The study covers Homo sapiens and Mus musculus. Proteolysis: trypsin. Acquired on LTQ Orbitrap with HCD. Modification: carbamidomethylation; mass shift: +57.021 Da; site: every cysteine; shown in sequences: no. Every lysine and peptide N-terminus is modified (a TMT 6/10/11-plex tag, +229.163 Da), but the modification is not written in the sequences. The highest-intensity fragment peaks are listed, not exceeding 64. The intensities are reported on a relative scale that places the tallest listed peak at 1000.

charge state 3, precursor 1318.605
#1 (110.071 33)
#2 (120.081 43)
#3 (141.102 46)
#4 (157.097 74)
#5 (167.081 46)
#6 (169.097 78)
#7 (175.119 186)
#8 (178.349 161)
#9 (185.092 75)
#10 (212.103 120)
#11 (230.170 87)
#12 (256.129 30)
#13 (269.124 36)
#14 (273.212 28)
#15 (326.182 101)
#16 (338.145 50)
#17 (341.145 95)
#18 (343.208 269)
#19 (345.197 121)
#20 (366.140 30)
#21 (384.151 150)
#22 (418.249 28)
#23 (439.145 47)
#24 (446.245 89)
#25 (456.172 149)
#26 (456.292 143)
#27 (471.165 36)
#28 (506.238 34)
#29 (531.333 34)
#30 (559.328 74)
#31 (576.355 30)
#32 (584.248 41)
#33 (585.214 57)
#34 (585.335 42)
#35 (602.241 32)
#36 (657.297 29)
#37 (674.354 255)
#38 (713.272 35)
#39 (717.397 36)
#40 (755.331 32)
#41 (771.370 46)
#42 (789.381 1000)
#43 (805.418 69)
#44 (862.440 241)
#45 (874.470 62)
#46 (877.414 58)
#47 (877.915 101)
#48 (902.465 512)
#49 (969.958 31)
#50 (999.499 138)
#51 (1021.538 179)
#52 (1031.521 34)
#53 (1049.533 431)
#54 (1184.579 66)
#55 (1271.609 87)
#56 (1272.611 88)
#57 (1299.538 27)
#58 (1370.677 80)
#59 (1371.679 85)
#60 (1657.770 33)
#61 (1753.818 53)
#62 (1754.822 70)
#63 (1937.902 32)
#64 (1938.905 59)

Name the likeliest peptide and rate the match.
DTLDDLFPNEDEQSPAPSPGGGDVSGQHGGYEIPAR 0.99

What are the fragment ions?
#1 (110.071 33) immonium H
#2 (120.081 43) immonium F
#3 (141.102 46) internal PA-CO
#4 (157.097 74) internal SP-CO
#5 (167.081 46) internal SP-H2O
#6 (169.097 78) internal PA
#7 (175.119 186) y1
#8 (178.349 161) unassigned
#9 (185.092 75) internal SP
#10 (212.103 120) internal PN
#11 (230.170 87) cleaved tag
#12 (256.129 30) internal SPA
#13 (269.124 36) internal PGGG
#14 (273.212 28) unassigned
#15 (326.182 101) y3-NH3
#16 (338.145 50) unassigned
#17 (341.145 95) internal PNE
#18 (343.208 269) y3
#19 (345.197 121) b1
#20 (366.140 30) unassigned
#21 (384.151 150) internal PGGGD
#22 (418.249 28) a2
#23 (439.145 47) unassigned
#24 (446.245 89) b2
#25 (456.172 149) internal PNED
#26 (456.292 143) y4
#27 (471.165 36) unassigned
#28 (506.238 34) unassigned
#29 (531.333 34) a3
#30 (559.328 74) b3
#31 (576.355 30) unassigned
#32 (584.248 41) unassigned
#33 (585.214 57) internal PNEDE
#34 (585.335 42) y5
#35 (602.241 32) unassigned
#36 (657.297 29) unassigned
#37 (674.354 255) b4
#38 (713.272 35) internal PNEDEQ
#39 (717.397 36) unassigned
#40 (755.331 32) unassigned
#41 (771.370 46) b5-H2O
#42 (789.381 1000) b5
#43 (805.418 69) y7
#44 (862.440 241) y8
#45 (874.470 62) a6
#46 (877.414 58) y18++
#47 (877.915 101) y18++ 13C
#48 (902.465 512) b6
#49 (969.958 31) unassigned
#50 (999.499 138) y9
#51 (1021.538 179) a7
#52 (1031.521 34) b7-H2O
#53 (1049.533 431) b7
#54 (1184.579 66) y11
#55 (1271.609 87) y12
#56 (1272.611 88) y12 13C
#57 (1299.538 27) unassigned
#58 (1370.677 80) y13
#59 (1371.679 85) y13 13C
#60 (1657.770 33) unassigned
#61 (1753.818 53) y18
#62 (1754.822 70) y18 13C
#63 (1937.902 32) y20
#64 (1938.905 59) y20 13C

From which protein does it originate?
Kinesin light chain 2 (KLC2, Q9H0B6, Homo sapiens), residues 162 to 197.

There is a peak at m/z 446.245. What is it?
The ion b2 gives the peak at m/z 446.245; it corresponds to the first 2 residues (DT), charge 1+.

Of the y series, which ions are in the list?
y1, y3, y4, y5, y7, y8, y9, y11, y12, y13, y18 and y20.